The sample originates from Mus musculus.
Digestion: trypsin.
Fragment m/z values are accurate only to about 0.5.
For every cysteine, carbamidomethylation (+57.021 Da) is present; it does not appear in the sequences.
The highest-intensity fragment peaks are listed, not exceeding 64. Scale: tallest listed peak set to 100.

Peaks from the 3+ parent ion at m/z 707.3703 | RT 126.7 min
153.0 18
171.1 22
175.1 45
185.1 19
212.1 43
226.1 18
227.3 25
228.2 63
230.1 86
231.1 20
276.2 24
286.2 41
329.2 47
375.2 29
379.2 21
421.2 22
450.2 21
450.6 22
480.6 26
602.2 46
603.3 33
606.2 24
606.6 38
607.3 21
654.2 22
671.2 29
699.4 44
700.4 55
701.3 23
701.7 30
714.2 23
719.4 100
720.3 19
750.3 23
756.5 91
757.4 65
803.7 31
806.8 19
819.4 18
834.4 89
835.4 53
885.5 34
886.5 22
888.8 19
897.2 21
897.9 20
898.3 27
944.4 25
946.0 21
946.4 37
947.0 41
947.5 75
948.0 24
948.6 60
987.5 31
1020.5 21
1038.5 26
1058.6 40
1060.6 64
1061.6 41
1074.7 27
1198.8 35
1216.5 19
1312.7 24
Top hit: TKVADYMNHLIDIGVAGFR, 99%
PTMs: none | Error: +0.3 ppm | Bond coverage: 10 of 18 | Stretches of unproven order: T1-K2, A4-D5, Y6-H9, I13-V15, G17-F18
Fragment matches: {"y1": 175.1, "b2": 230.1, "b3": 329.2, "y3": 379.2, "y4": 450.2, "y7": 719.4, "y7 isotope": 720.3, "y14(2+)": 803.7, "y8": 834.4, "y8 isotope": 835.4, "y17(2+)": 946.4, "y9": 947.5, "y10": 1060.6, "y10 isotope": 1061.6}